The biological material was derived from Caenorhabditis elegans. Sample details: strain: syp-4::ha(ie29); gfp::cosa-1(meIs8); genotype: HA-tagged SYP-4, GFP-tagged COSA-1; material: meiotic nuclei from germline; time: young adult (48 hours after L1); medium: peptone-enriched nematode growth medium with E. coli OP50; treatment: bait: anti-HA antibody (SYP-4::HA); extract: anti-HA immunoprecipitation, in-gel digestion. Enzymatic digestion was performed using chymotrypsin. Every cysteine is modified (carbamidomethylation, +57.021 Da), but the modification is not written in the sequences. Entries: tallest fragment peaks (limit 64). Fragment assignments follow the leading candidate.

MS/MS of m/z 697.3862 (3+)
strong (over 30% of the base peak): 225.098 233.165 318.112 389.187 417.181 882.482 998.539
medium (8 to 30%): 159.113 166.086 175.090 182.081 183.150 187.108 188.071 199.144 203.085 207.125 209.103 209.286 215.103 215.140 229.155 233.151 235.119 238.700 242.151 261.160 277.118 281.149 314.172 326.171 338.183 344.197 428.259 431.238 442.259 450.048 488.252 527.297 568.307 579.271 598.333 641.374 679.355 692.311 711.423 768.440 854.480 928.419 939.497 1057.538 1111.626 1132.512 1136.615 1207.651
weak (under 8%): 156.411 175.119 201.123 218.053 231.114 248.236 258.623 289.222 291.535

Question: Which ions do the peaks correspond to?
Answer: 175.12 = y1 +R, 431.24 = y4 +ANA, 641.37 = y6 +PI, 442.26 = y9++ +GKG, 998.54 = y10 +D, 1111.63 = y11 +I, 527.30 = b5, 598.33 = b6 +A, 711.42 = b7 +L, 768.44 = b8 +G, 882.48 = b9 +N, 1207.65 = b12 +PID, 242.15 = int(ALG), 314.17 = int(VVD), 326.17 = int(PID), 568.31 = int(PIDGKG)

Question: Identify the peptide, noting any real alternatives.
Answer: GRVVDALGNPIDGKGPIANAR
Assignment confidence: 99%

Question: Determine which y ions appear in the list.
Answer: y1, y4, y6, y9, y10 and y11.